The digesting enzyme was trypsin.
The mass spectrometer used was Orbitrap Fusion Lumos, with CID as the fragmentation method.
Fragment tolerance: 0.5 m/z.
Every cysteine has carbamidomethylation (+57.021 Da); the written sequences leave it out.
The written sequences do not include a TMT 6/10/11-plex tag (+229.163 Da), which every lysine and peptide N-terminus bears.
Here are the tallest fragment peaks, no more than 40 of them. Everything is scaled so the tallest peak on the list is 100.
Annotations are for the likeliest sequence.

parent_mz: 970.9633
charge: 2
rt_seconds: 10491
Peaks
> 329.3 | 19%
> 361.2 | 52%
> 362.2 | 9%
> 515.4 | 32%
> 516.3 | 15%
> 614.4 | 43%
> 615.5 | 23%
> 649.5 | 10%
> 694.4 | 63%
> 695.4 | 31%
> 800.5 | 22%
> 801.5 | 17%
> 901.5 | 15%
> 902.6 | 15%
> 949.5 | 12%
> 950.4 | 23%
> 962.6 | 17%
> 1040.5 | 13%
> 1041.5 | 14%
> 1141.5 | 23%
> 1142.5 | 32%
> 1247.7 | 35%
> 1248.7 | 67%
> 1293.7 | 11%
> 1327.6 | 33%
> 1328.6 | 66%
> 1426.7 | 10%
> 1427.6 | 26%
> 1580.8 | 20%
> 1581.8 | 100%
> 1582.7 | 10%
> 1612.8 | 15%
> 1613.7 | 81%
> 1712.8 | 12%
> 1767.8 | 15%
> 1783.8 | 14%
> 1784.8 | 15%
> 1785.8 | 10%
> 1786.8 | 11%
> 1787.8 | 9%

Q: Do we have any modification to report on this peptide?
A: No, none.

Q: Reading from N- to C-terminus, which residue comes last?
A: R, that is, arginine.

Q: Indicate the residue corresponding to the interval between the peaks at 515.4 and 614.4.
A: The two peaks differ by 99.0; this matches valine (V), residue mass 99.1.

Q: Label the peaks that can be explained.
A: [(361.2, "y3 +GER"), (694.4, "y6 +FAD"), (1040.5, "y9 +ACD"), (1141.5, "y10 +T"), (1327.6, "y11 +W"), (1426.7, "y12 +V"), (1612.8, "y13 +W"), (329.3, "b1 +V"), (515.4, "b2 +W"), (614.4, "b3 +V"), (800.5, "b4 +W"), (901.5, "b5 +T"), (1247.7, "b8 +ACD"), (1580.8, "b11 +FAD"), (362.2, "y3 iso1"), (516.3, "b2 iso1"), (695.4, "y6 iso1")]

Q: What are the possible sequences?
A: {"VWVWTACDFADGER": "firm"}